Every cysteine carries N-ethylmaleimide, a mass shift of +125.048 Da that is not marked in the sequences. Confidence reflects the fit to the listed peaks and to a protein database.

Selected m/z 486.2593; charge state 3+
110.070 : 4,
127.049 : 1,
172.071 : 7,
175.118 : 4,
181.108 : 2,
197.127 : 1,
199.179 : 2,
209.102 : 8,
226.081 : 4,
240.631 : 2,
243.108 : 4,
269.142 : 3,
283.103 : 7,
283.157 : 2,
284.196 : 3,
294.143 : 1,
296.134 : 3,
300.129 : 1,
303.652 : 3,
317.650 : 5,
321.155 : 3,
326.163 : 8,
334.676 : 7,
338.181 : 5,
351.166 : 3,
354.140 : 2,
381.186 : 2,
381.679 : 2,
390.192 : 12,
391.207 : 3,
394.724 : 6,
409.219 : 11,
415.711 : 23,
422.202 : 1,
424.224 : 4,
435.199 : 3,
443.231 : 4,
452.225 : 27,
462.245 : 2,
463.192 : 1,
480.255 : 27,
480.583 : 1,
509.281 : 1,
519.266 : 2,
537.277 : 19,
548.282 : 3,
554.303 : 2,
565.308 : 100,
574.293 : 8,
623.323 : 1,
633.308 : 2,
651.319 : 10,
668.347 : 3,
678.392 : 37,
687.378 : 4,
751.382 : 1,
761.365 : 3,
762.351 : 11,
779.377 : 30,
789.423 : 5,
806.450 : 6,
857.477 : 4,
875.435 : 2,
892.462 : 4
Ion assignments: 110.070 = immonium H | 172.071 = internal GN | 175.118 = y1 | 181.108 = a2 | 209.102 = b2 | 240.631 = b5^2 | 243.108 = internal NQ | 269.142 = b6^2 | 283.157 = y4^2 | 296.134 = b3 | 300.129 = internal GNQ | 317.650 = b7-NH3^2 | 321.155 = y2-NH3 | 326.163 = b7^2 | 338.181 = y2 | 381.186 = b8-H2O^2 | 381.679 = b8-NH3^2 | 390.192 = b8^2 | 391.207 = b4-H2O | 409.219 = b4 | 435.199 = y3-NH3 | 452.225 = y3 | 462.245 = b5-H2O | 480.255 = b5 | 480.583 = prec-NH3^3 | 509.281 = a6 | 519.266 = b6-H2O | 537.277 = b6 | 548.282 = y4-NH3 | 565.308 = y4 | 623.323 = a7 | 633.308 = b7-H2O | 651.319 = b7 | 678.392 = y5 | 751.382 = a8 | 761.365 = b8-H2O | 762.351 = b8-NH3 | 779.377 = b8 | 789.423 = y6-NH3 | 806.450 = y6 | 875.435 = b9-NH3 | 892.462 = b9
Leading candidate: HASLAGNQIINYR
Posterior probability: 99%
Close rivals: none
PTMs: none; Calculated mass: 1455.7583 Da; Precursor mass error: -1.5 ppm; Observed mass: 1455.756 Da; Residues whose order the peaks leave open: H1-A2

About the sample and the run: The study covers Yarrowia lipolytica and Rhodotorula toruloides. Sample details: strain: IFO0880; material: cells; method: label-free data-dependent acquisition, Orbitrap Fusion Lumos. Protein digestion was performed with trypsin. Fragmentation mode: HCD.